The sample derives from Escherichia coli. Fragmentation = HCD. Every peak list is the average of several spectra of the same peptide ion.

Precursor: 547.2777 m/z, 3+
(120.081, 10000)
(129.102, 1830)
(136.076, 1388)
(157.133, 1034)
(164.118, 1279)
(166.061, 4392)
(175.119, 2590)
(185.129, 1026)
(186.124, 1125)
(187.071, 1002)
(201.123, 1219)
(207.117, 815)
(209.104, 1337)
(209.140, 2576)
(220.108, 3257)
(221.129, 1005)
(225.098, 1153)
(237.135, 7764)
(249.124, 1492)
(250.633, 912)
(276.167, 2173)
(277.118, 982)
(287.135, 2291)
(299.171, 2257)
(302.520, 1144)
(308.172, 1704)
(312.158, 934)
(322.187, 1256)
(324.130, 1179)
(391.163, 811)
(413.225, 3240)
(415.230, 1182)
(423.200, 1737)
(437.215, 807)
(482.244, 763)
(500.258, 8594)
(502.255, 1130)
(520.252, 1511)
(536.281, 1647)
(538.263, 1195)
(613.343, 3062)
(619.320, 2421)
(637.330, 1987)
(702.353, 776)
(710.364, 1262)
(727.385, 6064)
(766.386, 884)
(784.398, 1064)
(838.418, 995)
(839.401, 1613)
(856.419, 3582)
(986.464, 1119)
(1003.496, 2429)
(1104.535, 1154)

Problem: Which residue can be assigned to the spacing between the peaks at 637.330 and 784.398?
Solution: The gap is 147.068, which matches phenylalanine (F), residue mass 147.068.

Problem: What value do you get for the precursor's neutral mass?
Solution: Neutral mass: 1638.811 Da; formula: (m/z − 1.00728) × 3.

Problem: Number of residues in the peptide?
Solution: 14 residues.

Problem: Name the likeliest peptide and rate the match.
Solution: VHADLTFENLSHTR - 99%

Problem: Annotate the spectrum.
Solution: [(120.081, "imm F"), (500.258, "y4"), (237.135, "b2"), (727.385, "y6"), (856.419, "y7"), (413.225, "y3"), (613.343, "y5"), (175.119, "y1"), (209.140, "a2"), (1003.496, "y8"), (619.320, "b6-18"), (276.167, "y2"), (637.330, "b6"), (423.200, "b4"), (308.172, "b3"), (536.281, "b5"), (839.401, "y7-17"), (249.124, "internal TF"), (209.104, "internal HA"), (710.364, "y6-17"), (201.123, "internal LS"), (324.130, "internal HAD"), (1104.535, "y9"), (225.098, "internal SH"), (502.255, "y8(2+)"), (986.464, "y8-17"), (784.398, "b7"), (221.129, "internal TF-28"), (187.071, "internal AD"), (838.418, "y7-18"), (277.118, "internal FE"), (250.633, "y4(2+)"), (766.386, "b7-18"), (207.117, "y3(2+)"), (391.163, "internal FEN"), (437.215, "internal HADL"), (702.353, "y12(2+)"), (482.244, "y4-18")]

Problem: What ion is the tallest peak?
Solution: Assignment for m/z 120.081: imm F, i.e. the immonium ion of phenylalanine.

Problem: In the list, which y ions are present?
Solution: y1, y2, y3, y4, y5, y6, y7, y8, y9 and y12.